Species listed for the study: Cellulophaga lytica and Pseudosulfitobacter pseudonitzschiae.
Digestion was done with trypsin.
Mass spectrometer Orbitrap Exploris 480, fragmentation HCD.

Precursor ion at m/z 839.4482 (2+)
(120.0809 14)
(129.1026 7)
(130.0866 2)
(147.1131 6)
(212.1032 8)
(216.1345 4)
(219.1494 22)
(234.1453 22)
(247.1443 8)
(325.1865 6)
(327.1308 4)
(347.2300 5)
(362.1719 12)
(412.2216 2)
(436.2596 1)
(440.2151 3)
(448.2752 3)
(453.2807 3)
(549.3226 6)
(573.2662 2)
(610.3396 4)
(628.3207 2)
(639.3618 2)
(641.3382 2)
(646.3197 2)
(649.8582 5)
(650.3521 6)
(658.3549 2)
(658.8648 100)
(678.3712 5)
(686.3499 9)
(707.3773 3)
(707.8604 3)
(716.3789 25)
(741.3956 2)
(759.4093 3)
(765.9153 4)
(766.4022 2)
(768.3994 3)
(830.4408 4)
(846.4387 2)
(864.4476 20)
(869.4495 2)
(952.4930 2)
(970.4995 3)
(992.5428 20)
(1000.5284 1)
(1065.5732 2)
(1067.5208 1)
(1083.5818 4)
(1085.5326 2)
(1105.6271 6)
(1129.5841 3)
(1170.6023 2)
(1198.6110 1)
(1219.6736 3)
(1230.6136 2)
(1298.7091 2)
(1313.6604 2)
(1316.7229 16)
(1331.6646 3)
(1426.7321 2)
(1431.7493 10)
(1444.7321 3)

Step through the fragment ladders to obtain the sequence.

Precursor: m/z 839.4482; charge: 2+; neutral mass: 1676.882 Da.

y series from the C-terminal end, starting value H2O + H+ (19.018):
y1 147.1131: +128.0953 = K
y2 234.1453: +87.0322 = S
y3 347.2300: +113.0847 = L/I
y4 448.2752: +101.0452 = T
y5 549.3226: +101.0474 = T
y6 678.3712: +129.0486 = E
y7 864.4476: +186.0764 = W
y8 992.5428: +128.0952 = K
y9 1105.6271: +113.0843 = L/I
y10 1219.6736: +114.0465 = N
y11 1316.7229: +97.0493 = P
y12 1431.7493: +115.0264 = D
Gap between the last y ion and the whole peptide (MH+): 246.14 = a gap that could be F + V

b series read N-terminus first; origin at a proton (1.007):
b2 247.1443: +246.1370 = a gap that could be F + V
b3 362.1719: +115.0276 = D
b5 573.2662: +211.0943 = a gap that could be N + P
b6 686.3499: +113.0837 = L/I
b8 1000.5284: +314.1785 = a gap that could be K + W
b10 1230.6136: +230.0852 = a gap that could be E + T
b11 1331.6646: +101.0510 = T
From: last b ion; to: whole peptide (MH+ - H2O); difference: 328.21 = unidentified residues

Result: [gap 246.1370]DPNLKWETTLSK, incomplete where a mass is shown. Read L as L or I.

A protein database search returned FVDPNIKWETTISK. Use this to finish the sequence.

FV weighs 246.137, for the gap of 246.1370.
Calculated mass 1676.877 Da; observed 1676.882 Da.

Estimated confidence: 99%
Explained peaks: 120.0809 [Imm-F], 129.1026 [y1-H2O], 130.0866 [y1-NH3], 147.1131 [y1], 212.1032 [int(PN)], 216.1345 [y2-H2O], 219.1494 [a2], 234.1453 [y2], 247.1443 [b2], 325.1865 [int(PNI)], 327.1308 [int(DPN)], 347.2300 [y3], 362.1719 [b3], 440.2151 [int(DPNI)], 448.2752 [y4], 453.2807 [int(PNIK)], 549.3226 [y5], 573.2662 [b5], 610.3396 [y10++], 639.3618 [int(PNIKW)], 649.8582 [y11-H2O++], 650.3521 [y11-NH3++], 658.3549 [a6], 658.8648 [y11++], 678.3712 [y6], 686.3499 [b6], 707.3773 [y12-H2O++], 707.8604 [y12-NH3++], 716.3789 [y12++], 765.9153 [y13++], 766.4022 [b13++], 830.4408 [precursor-H2O++], 846.4387 [y7-H2O], 864.4476 [y7], 992.5428 [y8], 1000.5284 [b8], 1105.6271 [y9], 1219.6736 [y10], 1230.6136 [b10], 1298.7091 [y11-H2O], 1313.6604 [b11-H2O], 1316.7229 [y11], 1331.6646 [b11], 1426.7321 [b12-H2O], 1431.7493 [y12]